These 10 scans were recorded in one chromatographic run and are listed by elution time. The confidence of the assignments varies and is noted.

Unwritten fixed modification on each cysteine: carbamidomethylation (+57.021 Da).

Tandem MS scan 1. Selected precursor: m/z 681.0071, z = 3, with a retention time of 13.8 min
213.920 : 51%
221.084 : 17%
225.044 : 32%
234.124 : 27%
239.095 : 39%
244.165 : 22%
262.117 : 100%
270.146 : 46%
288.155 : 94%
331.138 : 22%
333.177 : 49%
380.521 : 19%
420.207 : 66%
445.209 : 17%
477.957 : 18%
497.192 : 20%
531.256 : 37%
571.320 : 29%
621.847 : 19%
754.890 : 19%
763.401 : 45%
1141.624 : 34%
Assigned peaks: y2+ +PK 244.165; y9+ 1141.624; y9++ 571.320; y10++ +T 621.847; y13++ +PAD 763.401; y13-NH3++ 754.890
Match: SPQSDPADTPTNTK(+72.02)QRPK as its M+1 isotope
Match probability: 40%

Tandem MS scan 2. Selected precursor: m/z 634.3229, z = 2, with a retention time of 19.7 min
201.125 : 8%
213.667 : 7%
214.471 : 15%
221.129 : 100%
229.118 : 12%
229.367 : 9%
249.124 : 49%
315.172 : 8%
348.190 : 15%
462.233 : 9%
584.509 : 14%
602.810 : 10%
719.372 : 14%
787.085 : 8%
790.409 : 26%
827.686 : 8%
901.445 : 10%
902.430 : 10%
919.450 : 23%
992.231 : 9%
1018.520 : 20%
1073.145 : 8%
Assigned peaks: y4+ 462.233; y6+ +GK(+72.02) 719.372; y7+ +A 790.409; y9+ +VE 1018.520; b2+ +TF 249.124; b3+ +V 348.190; b8+ 919.450; b8-H2O+ 901.445; b8-NH3+ 902.430; a2+ 221.129; internal-VE-CO 201.125; internal-VE 229.118
Match: TFVEAGK(+72.02)NNSK as its M+1 isotope
Match probability: 90%
Share of listed intensity explained: 75%
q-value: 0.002
From protein: BRCA2 and CDKN1A-interacting protein (BCCIP, Q9P287)
Protein's organism: Homo sapiens

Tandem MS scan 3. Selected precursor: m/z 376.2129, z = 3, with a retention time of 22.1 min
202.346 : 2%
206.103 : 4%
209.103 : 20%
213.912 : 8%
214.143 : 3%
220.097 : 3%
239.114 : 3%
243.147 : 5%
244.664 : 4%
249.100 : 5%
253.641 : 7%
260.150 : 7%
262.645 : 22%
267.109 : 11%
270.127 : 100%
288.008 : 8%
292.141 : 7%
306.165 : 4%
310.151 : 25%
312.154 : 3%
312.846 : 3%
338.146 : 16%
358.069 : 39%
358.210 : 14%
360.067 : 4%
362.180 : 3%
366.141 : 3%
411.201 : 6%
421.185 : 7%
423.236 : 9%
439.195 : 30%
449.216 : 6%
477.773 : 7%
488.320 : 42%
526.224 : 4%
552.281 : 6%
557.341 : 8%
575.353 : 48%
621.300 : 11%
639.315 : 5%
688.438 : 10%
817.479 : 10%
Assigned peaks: y3+ +LK(+72.02)R 488.320; y3++ 244.664; y4+ +S 575.353; y5+ +I 688.438; y6+ +E 817.479; y7++ +H 477.773; b3+ +TAH 310.151; b4+ +E 439.195; b5+ +I 552.281; b6+ +S 639.315; y2-NH3+ 358.210; y4-H2O+ 557.341; b3-H2O+ 292.141; b4-H2O+ 421.185; b6-H2O+ 621.300; a4+ 411.201; internal-AH 209.103; internal-HE-CO 239.114; internal-HE-H2O 249.100; internal-HE 267.109; internal-AHE 338.146
Match: TAHEISLK(+72.02)R
Match probability: 90%
Precursor error: +2.3 ppm
Share of listed intensity explained: 55%
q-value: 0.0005
From protein: Nuclear receptor corepressor 1 (NCOR1, O75376)
Protein's organism: Homo sapiens

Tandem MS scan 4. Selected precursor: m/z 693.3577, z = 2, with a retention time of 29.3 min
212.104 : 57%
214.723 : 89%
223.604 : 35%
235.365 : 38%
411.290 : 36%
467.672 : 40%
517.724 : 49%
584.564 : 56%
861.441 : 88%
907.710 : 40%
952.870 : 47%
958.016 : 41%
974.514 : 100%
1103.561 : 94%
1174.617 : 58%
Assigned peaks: y7+ 861.441; y8+ +L 974.514; y9+ +E 1103.561; y10+ +A 1174.617; b2+ +NP 212.104
Match: NPAELAEK(+72.02)SQAR
Match probability: 35%

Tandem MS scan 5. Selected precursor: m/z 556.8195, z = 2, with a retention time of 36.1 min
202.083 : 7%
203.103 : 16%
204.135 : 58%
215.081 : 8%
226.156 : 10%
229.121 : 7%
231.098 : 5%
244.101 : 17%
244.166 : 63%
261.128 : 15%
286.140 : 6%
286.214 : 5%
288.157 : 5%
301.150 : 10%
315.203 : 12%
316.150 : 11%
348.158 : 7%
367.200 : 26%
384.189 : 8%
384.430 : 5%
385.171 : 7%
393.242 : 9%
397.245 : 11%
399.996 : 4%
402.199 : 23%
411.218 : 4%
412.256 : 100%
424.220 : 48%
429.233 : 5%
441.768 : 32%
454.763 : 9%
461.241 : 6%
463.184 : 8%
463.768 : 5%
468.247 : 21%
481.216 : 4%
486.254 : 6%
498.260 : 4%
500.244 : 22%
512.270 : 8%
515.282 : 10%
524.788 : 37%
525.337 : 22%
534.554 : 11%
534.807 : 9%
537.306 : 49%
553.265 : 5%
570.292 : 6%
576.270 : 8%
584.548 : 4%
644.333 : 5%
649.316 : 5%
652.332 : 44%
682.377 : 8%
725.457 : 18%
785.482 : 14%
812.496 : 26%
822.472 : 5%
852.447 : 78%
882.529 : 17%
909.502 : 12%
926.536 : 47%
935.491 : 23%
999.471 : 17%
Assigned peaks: y2+ +PK 244.166; y3+ +A 315.203; y4+ +P 412.256; y5+ +I 525.337; y6+ +K(+72.02) 725.457; y7+ +S 812.496; y8+ +N 926.536; y8++ 463.768; b3+ +SVN 301.150; y2-H2O+ 226.156; y8-NH3+ 909.502; y8-H2O++ 454.763; b5-H2O+ 570.292; b5-NH3++ 286.140; b8-NH3+ 852.447; internal-NSK(+72.02)-H2O 384.189; internal-NSK(+72.02) 402.199; internal-NSK(+72.02)I 515.282
Match: SVNSK(+72.02)IPAPK
Match probability: 90%
Precursor error: +0.6 ppm
Share of listed intensity explained: 42%
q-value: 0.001
From protein: Kinesin-like protein KIF2C (KIF2C, Q99661)
Protein's organism: Homo sapiens

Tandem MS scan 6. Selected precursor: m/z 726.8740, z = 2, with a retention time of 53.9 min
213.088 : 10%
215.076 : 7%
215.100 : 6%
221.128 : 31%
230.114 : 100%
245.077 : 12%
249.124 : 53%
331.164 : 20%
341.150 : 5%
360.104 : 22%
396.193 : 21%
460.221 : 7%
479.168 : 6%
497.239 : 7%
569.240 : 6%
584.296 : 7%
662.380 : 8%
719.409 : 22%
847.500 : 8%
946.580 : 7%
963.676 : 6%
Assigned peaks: y6+ 719.409; y7+ +K 847.500; y8+ +V 946.580; b2+ +DE 245.077; b3+ +D 360.104
Match: DEDFVKPK(+72.02)GAFK
Match probability: 35%

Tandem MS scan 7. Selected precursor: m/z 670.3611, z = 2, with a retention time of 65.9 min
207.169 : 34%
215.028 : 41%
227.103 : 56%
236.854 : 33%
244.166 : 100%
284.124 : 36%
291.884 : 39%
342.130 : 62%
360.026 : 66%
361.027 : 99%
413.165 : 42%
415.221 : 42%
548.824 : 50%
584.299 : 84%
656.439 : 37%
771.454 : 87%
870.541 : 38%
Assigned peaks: y2+ +PK 244.166; y5+ +VK(+72.02)L 656.439; y6+ +D 771.454; y7+ +V 870.541; y9++ +PE 548.824; internal-EGP 284.124; internal-DVK(+72.02) 415.221
Match: GEGPEVDVK(+72.02)LPK
Match probability: 40%

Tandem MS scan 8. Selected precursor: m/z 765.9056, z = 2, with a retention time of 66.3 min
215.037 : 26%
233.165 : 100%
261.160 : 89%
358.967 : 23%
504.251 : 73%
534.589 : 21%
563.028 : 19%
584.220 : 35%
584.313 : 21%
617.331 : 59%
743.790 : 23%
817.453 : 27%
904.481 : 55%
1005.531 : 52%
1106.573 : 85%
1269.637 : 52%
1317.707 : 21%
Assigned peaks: y5+ 504.251; y6+ +L 617.331; y7+ +K(+72.02) 817.453; y8+ +S 904.481; y9+ +T 1005.531; y10+ +T 1106.573; y11+ +Y 1269.637; b2+ +LF 261.160; a2+ 233.165
Match: LFYTTSK(+72.02)LGTGNR as its M+1 isotope
Match probability: 90%
Share of listed intensity explained: 76%
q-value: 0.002
From protein: Probable ATP-dependent RNA helicase DHX37 (DHX37, Q8IY37)
Protein's organism: Homo sapiens

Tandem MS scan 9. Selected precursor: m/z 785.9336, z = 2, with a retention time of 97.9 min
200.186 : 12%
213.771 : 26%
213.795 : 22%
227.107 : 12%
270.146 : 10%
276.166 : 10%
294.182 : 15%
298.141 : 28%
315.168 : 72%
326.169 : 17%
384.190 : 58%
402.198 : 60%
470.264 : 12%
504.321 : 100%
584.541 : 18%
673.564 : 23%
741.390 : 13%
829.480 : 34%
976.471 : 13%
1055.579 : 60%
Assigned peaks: y2+ +FK 294.182; y4+ +PL 504.321; y7+ +PID 829.480; y9+ +PE 1055.579; b2+ +K(+72.02)N 315.168; b3+ +S 402.198; b6+ +IPE 741.390; b2-NH3+ 298.141; b3-H2O+ 384.190; internal-PID 326.169
Match: K(+72.02)NSIPEPIDPLFK as its M+1 isotope
Match probability: 90%
Share of listed intensity explained: 74%
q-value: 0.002

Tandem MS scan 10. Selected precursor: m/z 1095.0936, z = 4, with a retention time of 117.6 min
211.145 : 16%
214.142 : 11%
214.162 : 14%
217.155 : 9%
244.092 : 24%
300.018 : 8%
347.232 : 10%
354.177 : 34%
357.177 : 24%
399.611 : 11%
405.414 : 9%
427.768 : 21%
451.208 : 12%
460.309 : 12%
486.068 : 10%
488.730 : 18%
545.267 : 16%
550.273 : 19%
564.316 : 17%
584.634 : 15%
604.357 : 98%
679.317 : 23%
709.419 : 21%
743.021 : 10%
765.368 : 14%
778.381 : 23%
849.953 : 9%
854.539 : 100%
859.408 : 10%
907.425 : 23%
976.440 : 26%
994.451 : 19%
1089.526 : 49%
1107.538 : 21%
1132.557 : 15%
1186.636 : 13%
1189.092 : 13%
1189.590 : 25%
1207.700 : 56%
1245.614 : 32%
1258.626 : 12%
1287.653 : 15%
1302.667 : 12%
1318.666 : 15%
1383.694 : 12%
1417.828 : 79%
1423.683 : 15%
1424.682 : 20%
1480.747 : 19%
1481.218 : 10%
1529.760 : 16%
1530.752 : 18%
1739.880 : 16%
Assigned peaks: y2+ +K(+72.02)K 347.232; y3+ +L 460.309; y7+ 854.539; y7++ 427.768; y11+ 1207.700; y11++ 604.357; y13+ +PL 1417.828; y13++ 709.419; b4+ 451.208; b5+ +V 550.273; b6+ +E 679.317; b7+ +V 778.381; b8+ +E 907.425; b9+ +S 994.451; b10+ +I 1107.538; b14+ 1529.760; b14++ 765.368; b21++ 1132.557; b22++ +I 1189.092; b23++ +L 1245.614; b26++ +IQD 1423.683; b9-H2O+ 976.440; b9-H2O++ 488.730; b10-H2O+ 1089.526; b10-H2O++ 545.267; internal-IP 211.145; internal-QD 244.092; internal-PGAQ 354.177; internal-IQD 357.177; internal-PLPGAQ 564.316; b22++ 13C 1189.590; b14+ 13C 1530.752
Match: NAQHVEVESIPLPDMPHAPSNILIQDIPLPGAQPPSILK(+72.02)K as its M+1 isotope
Match probability: 40%

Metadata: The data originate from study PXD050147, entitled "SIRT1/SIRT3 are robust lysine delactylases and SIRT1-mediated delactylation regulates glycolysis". organism=Homo sapiens. The study asks whether the sirtuins SIRT1 and SIRT3 remove lysine lactylation (Kla) and which proteins they target. Proteins from wild-type, SIRT1 knockout and SIRT3 knockout HepG2 cells were digested, and lactylated or acetylated peptides were enriched with pan-specific antibodies and quantified. Sample conditions: strain: HepG2; material: cells; health: hepatoblastoma; genotype: wild type; extract: lysine lactylation peptide enrichment (pan anti-Kla). The peptides result from digestion with trypsin. MS/MS on Q Exactive HF, fragmentation by HCD.